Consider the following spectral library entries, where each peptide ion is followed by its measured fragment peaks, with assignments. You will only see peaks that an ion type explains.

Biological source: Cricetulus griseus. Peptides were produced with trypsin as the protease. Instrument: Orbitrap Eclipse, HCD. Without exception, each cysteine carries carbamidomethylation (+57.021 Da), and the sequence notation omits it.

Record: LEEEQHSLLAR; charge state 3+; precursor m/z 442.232
(215.139,100) a2; (559.354,96) y5;
(606.303,91) y10(2+); (597.298,90) y10-H2O(2+);
(532.777,86) y9-H2O(2+); (696.414,79) y6;
(175.119,55) y1; (541.781,55) y9(2+);
(404.229,39) y7-NH3(2+); (348.712,39) y6(2+);
(243.133,39) b2; (359.241,35) y3;
(472.326,33) y4; (468.255,33) y8-H2O(2+);
(403.734,28) y7-H2O(2+); (824.478,27) y7;
(241.081,22) internal EE-H2O; (477.264,19) y8(2+);
(246.156,18) y2; (259.092,14) internal EE;
(231.097,14) internal EE-CO; (339.707,12) y6-H2O(2+);
(953.523,12) y8; (158.092,11) y1-NH3
Confidence: confident

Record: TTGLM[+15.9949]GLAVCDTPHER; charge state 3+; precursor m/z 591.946
(914.377,100) y7; (538.276,70) y4;
(1084.476,56) y9; (754.346,42) y6;
(1013.446,41) y8; (639.323,39) y5;
(175.120,30) y1; (203.102,29) b2;
(242.114,27) b3-H2O; (507.228,23) y8(2+);
(185.092,21) b2-H2O; (627.798,20) y11(2+);
(701.311,20) y12(2+)
Confidence: confident

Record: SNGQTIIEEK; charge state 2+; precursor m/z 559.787
(129.102,100) y1-H2O; (147.113,41) y1;
(732.414,32) y6; (917.494,31) y8;
(550.777,26) parent-H2O(2+); (202.083,25) b2;
(130.086,19) y1-NH3; (405.198,19) y3;
(259.103,19) b3; (518.278,18) y4;
(387.187,16) y3-H2O; (631.361,14) y5;
(185.055,13) b2-NH3; (276.157,13) y2;
(258.147,10) y2-H2O
Confidence: confident

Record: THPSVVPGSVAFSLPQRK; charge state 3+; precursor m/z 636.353
(239.113,100) b2; (1286.717,91) y12;
(834.973,49) y16(2+); (528.325,43) y4;
(284.160,41) internal PSV; (643.862,35) y12(2+);
(383.230,29) internal PSVV; (728.440,29) y6;
(621.339,27) b6; (875.509,25) y7;
(946.543,20) y8; (862.440,16) b9;
(266.149,14) internal PSV-H2O; (211.119,13) a2;
(693.396,12) y13(2+); (641.407,8) y5;
(264.665,8) y4(2+); (472.253,7) b10-H2O(2+)
Confidence: confident

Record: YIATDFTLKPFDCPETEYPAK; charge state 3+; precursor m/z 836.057
(249.159,100) a2; (1453.621,46) y12;
(1115.530,37) y19(2+); (277.154,36) b2;
(315.203,26) y3; (934.437,13) y8;
(201.123,11) y2-NH3; (826.411,11) b14-H2O(2+);
(791.363,10) y13(2+); (1029.480,10) y17(2+);
(348.191,10) b3; (1094.494,10) y9;
(971.969,10) y16(2+); (1297.670,10) b11;
(1080.009,9) y18(2+); (478.267,9) y4;
(708.361,7) y6; (1106.510,7) y19-H2O(2+);
(1581.744,6) y13; (640.335,6) b11-H2O(2+);
(364.150,6) internal TDF
Confidence: fairly confident